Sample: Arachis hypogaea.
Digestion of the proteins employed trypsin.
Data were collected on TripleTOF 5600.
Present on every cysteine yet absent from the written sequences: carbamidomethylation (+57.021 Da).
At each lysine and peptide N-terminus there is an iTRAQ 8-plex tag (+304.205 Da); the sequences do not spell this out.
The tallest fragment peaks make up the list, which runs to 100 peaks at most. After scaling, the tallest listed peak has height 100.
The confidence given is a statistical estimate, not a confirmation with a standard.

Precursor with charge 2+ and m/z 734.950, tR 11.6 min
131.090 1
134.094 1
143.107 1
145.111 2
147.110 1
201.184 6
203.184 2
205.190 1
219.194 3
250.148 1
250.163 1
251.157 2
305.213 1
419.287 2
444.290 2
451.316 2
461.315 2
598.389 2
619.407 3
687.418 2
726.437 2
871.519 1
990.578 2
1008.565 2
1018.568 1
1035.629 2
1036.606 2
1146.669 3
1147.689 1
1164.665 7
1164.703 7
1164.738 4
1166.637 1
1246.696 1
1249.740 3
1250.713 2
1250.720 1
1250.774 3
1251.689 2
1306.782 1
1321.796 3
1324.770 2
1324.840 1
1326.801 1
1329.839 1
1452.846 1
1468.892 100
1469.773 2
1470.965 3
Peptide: RPEAIFK
Estimated confidence: 90%
Observed mass: 1467.885 Da
Order taken from the database: P2-E3, A4-I5
Peaks accounted for: 305.213 = intact tag; 451.316 = y1; 461.315 = b1; 598.389 = y2; 687.418 = b3; 726.437 = p-NH3++; 871.519 = b5; 990.578 = y6-H2O